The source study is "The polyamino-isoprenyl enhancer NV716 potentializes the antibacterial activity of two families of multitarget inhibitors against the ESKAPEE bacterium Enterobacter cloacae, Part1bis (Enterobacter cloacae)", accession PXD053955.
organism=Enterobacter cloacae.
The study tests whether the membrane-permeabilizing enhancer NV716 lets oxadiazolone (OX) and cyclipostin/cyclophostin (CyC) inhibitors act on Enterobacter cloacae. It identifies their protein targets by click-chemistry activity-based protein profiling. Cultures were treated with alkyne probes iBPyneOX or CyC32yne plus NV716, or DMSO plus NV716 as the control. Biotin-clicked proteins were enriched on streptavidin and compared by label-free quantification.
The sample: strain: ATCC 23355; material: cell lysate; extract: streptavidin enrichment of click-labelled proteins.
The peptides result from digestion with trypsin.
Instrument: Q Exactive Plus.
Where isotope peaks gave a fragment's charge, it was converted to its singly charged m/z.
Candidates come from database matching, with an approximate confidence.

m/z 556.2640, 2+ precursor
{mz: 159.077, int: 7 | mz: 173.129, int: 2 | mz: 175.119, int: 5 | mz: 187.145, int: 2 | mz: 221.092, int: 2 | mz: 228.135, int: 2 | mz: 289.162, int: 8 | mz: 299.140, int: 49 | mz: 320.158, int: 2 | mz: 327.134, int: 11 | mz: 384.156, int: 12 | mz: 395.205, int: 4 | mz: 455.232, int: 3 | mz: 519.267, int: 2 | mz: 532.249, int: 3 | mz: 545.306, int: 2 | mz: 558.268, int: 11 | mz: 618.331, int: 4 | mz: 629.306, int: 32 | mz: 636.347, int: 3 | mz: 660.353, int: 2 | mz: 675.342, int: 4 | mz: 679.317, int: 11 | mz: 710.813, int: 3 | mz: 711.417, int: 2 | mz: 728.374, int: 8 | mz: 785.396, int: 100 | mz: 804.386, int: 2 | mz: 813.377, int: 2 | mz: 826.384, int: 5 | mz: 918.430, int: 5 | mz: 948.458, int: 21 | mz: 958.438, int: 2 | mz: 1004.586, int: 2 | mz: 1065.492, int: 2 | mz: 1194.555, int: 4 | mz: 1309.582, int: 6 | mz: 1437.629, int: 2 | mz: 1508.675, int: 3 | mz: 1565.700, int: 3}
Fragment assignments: 785.396 y7 | 299.140 a2 | 629.306 y5 | 948.458 y8 | 384.156 b3 | 558.268 y4 | 327.134 b2 | 728.374 y6 | 175.119 y1 | 395.205 y3 | 320.158 internal YGV | 228.135 internal GVA | 221.092 internal YG
Candidate: YYGVAYGYR (99%)
Modified residues: none | Calculated mass: 1110.5134 Da | Precursor error: +0.0 ppm | Intensity explained: 73% | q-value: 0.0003 | Stretches of unproven order: G7-Y8